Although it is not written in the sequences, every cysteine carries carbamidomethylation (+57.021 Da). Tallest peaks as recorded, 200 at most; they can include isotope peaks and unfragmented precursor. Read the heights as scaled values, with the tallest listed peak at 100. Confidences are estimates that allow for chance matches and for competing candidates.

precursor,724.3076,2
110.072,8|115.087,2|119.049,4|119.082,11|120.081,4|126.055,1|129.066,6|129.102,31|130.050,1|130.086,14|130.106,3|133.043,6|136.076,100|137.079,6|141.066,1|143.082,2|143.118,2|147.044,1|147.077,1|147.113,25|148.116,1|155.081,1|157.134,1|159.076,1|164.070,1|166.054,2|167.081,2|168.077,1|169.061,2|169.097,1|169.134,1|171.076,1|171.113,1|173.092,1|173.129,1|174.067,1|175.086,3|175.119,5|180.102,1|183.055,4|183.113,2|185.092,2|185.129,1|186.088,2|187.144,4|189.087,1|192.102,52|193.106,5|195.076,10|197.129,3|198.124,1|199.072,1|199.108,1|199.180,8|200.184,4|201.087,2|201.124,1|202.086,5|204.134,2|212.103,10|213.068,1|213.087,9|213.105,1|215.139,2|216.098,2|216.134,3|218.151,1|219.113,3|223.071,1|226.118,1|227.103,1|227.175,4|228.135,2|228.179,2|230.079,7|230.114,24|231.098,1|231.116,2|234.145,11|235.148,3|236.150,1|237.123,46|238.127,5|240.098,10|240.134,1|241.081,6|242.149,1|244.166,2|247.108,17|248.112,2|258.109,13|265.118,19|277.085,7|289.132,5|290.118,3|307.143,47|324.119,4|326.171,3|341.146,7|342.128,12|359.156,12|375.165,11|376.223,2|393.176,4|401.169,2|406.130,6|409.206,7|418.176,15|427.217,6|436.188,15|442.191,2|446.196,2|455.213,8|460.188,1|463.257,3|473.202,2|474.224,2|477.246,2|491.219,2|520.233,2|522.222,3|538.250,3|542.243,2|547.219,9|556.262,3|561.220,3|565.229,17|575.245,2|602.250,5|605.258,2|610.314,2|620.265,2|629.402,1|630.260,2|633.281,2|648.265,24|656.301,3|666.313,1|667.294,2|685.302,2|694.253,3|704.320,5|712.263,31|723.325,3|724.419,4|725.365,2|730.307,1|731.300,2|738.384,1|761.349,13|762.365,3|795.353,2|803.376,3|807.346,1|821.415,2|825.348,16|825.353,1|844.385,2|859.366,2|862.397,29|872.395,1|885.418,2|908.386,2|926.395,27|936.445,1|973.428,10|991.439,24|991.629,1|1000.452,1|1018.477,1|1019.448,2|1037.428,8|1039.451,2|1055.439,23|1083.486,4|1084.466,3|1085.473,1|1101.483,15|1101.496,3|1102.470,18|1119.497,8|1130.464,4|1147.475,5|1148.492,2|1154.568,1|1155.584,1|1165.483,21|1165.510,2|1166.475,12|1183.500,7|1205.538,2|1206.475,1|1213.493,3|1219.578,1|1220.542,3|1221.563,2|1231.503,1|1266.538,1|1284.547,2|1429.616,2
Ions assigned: y1+ +K (147.113), y2+ +C (307.143), y3+ +E (436.188), y4+ +E (565.229), y5+ +M[+15.9949] (712.263), y6+ +L (825.348), y7+ +T (926.395), y8+ +E (1055.439), y9+ +Q (1183.500), y10+ +T (1284.547), b2+ +YT (265.118), b3+ +Q (393.176), b4+ +E (522.222), y1-H2O+ (129.102), y1-NH3+ (130.086), y2-H2O+ (289.132), y2-NH3+ (290.118), y3-H2O+ (418.176), y4-H2O+ (547.219), y5-CH4SO+ (648.265), y5-H2O+ (694.253), y6-CH4SO+ (761.349), y7-CH4SO+ (862.397), y7-H2O+ (908.386), y8-CH4SO+ (991.439), y8-H2O+ (1037.428), y9-CH4SO+ (1119.497), y9-H2O+ (1165.483), y10-CH4SO+ (1220.542), y10-H2O+ (1266.538), b2-H2O+ (247.108), b3-H2O+ (375.165), b5-H2O+ (605.258), a2+ (237.123), internal TL-CO (187.144), internal TL-H2O (197.129), internal TQ-H2O (212.103), internal ET-H2O (213.087), internal TL (215.139), internal TQ (230.114), internal ET (231.098), internal QE-H2O (240.098), internal QE (258.109), internal M[+15.9949]E (277.085), internal TQE-H2O (341.146), internal TQE (359.156), internal M[+15.9949]EE (406.130), internal ETLM[+15.9949] (491.219), C(cam) immonium (133.043), Y immonium (136.076), y1-H2O+ 13C (130.106), Y immonium 13C (137.079), y1+ 13C (148.116), internal TQ-H2O 13C (213.105), internal TQ 13C (231.116), a2+ 13C (238.127), b2-H2O+ 13C (248.112)
Possible peptides:
- YTQETLM[+15.9949]EECK - very strong
Modified residues: oxidation on M7
Molecular formula: C59H94N14O24S2
Precursor mass error: -0.0 ppm
Explained intensity: 62%
Bonds covered: 10 of 10
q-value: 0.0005

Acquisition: The study covers Spodoptera frugiperda and Trichoplusia ni. Digest: trypsin. Where isotope peaks gave a fragment's charge, it was converted to its singly charged m/z.